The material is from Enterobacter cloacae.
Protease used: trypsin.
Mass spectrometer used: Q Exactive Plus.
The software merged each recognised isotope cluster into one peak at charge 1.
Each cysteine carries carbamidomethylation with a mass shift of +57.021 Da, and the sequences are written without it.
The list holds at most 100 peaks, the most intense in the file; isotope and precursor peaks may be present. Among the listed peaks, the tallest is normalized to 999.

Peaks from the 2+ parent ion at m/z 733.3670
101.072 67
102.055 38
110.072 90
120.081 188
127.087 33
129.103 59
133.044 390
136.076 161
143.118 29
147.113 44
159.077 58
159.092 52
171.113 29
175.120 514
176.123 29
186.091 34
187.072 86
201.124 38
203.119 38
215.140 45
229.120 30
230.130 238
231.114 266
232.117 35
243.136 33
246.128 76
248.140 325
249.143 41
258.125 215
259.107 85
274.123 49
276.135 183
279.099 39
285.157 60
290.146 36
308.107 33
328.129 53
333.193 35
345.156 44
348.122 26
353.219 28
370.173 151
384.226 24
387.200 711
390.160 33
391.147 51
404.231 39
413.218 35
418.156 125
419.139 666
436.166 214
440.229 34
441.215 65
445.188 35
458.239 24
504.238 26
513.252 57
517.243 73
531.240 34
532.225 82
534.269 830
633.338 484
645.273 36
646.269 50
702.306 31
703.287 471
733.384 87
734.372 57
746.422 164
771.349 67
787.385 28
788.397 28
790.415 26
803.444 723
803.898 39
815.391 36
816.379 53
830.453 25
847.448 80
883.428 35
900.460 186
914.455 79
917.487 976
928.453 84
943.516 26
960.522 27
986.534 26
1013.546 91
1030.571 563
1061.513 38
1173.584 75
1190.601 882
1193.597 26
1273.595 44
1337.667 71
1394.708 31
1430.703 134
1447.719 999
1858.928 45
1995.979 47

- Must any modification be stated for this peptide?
  Negative.

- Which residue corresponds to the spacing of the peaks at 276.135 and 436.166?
  A gap of 160.031 fits cysteine (C) with carbamidomethylation, residue mass 160.031.

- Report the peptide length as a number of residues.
  A total of 12 residues.

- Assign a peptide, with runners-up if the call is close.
  QFCLNGLVFPDR (99%)

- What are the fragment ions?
  101.072 = a1+ | 120.081 = immonium F | 133.044 = immonium C(cam) | 143.118 = GL-CO internal | 171.113 = GL internal | 175.120 = y1+ | 176.123 = y1+ isotope | 246.128 = CL-CO internal | 248.140 = a2+ | 249.143 = a2+ isotope | 258.125 = b2-H2O+ | 259.107 = b2-NH3+ | 274.123 = CL internal | 276.135 = b2+ | 285.157 = LNG internal | 290.146 = y2+ | 308.107 = FC internal | 370.173 = y3-NH3+ | 384.226 = NGLV internal | 387.200 = y3+ | 418.156 = b3-H2O+ | 419.139 = b3-NH3+ | 436.166 = b3+ | 445.188 = CLNG internal | 517.243 = y4-NH3+ | 531.240 = b4-H2O+ | 532.225 = b4-NH3+ | 534.269 = y4+ | 633.338 = y5+ | 646.269 = b5-NH3+ | 702.306 = b6-H2O+ | 703.287 = b6-NH3+ | 746.422 = y6+ | 803.444 = y7+ | 815.391 = b7-H2O+ | 816.379 = b7-NH3+ | 900.460 = y8-NH3+ | 914.455 = b8-H2O+ | 917.487 = y8+ | 1013.546 = y9-NH3+ | 1030.571 = y9+ | 1173.584 = y10-NH3+ | 1190.601 = y10+ | 1337.667 = y11+

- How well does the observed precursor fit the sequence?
  Against the calculated m/z of 733.3665, the error is +0.7 ppm.

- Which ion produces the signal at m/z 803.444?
  The peak at m/z 803.444 is y7+: the last 7 residues (GLVFPDR), charge 1+.